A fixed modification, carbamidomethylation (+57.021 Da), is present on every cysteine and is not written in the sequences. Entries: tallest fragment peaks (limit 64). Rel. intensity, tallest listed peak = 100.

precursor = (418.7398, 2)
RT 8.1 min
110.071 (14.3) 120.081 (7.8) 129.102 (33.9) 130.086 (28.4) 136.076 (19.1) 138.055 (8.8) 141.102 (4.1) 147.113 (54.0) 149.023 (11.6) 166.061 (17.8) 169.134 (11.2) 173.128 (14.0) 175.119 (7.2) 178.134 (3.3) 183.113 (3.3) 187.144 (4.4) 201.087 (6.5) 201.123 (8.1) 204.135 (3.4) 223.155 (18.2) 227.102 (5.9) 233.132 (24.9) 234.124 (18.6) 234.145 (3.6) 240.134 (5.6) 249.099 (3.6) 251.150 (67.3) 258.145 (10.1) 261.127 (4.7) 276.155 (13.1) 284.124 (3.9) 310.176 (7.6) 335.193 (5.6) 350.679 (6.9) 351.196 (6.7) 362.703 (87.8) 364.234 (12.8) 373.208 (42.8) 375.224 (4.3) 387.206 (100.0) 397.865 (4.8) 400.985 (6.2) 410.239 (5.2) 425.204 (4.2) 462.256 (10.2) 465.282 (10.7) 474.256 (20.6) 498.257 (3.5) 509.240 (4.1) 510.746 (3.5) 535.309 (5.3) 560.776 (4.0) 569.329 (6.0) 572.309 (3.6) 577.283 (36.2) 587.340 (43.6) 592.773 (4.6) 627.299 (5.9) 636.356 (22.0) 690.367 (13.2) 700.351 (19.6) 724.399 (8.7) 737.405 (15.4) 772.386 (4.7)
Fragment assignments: y1 (147.113) | y1-H2O (129.102) | y1-NH3 (130.086) | y6 (636.356) | y7 (737.405) | a2 (173.128) | b7 (690.367) | b2 (201.123) | y3 (335.193) | y5 (535.309) | y2 (234.145) | b2-H2O (183.113)
Candidates: {"VTTSITSK": 0.99}
PTMs: none; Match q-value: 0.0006; From protein: FYN-binding protein 1 (FYB1, O15117); Organism: Homo sapiens; Observed mass: 835.465 Da; Order taken from the database: S4-I5

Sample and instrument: The sample is from Homo sapiens. The sample: material: PBMC-derived macrophages; treatment: IFN-gamma; dose: 10 ng/mL; time: 48 h; medium: RPMI-1640 with 5% human serum and M-CSF. Protease for the digest: trypsin. How were the spectra acquired? On Orbitrap Exploris 480, using HCD.